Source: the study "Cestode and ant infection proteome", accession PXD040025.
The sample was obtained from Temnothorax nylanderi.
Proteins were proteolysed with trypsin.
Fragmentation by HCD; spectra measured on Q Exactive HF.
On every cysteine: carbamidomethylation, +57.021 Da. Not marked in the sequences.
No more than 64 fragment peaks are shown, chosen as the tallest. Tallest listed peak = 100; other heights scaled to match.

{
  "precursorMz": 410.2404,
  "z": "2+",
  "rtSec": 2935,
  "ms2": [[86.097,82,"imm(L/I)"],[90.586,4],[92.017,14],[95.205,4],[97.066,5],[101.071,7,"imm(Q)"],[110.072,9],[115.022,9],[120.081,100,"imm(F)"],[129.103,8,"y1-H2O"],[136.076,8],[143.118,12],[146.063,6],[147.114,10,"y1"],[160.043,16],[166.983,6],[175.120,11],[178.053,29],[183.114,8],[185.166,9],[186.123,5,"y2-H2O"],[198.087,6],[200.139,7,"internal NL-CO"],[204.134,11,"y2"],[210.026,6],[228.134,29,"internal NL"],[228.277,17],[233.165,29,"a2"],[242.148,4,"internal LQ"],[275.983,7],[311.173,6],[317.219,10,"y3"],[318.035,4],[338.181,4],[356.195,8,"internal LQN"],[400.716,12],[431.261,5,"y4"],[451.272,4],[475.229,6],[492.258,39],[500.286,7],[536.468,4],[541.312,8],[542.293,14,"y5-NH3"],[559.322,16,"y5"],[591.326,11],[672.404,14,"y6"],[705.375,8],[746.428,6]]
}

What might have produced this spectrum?
1. FLQNLGK [almost certain, 99%]

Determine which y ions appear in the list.
y1, y2, y3, y4, y5 and y6.

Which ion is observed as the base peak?
m/z 120.081 is identified as imm(F), representing the immonium ion of phenylalanine.